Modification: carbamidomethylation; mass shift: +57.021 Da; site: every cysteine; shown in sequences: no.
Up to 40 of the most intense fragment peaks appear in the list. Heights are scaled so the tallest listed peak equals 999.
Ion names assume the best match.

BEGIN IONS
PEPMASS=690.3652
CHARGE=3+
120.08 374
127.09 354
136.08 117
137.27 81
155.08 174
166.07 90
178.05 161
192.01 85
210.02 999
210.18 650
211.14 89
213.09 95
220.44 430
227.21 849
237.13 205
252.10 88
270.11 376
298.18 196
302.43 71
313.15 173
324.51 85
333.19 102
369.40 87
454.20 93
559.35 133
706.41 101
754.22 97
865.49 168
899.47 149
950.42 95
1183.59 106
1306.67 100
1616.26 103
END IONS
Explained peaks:
333.19  y3 +SAR
559.35  y5 +LI
1183.59  y10
155.08  b2 +GP
270.11  b3 +D
252.10  b3-H2O
127.09  a2
120.08  imm F
Peptide: GPDAPLVHVSQDFFLISAR
ID confidence: 90%
Alternatives: none found
PTMs: none | Elemental formula: C95H145N25O27 | Calculated mass: 2068.0742 Da | Explained intensity: 24% | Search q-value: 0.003 | Observed mass: 2068.074 Da | Residues the ladder does not order: G1-P2, A4-V9, S10-F14, S17-R19

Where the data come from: For digestion, trypsin was used. For these measurements the instrument was Orbitrap Fusion. The software merged each recognised isotope cluster into one peak at charge 1.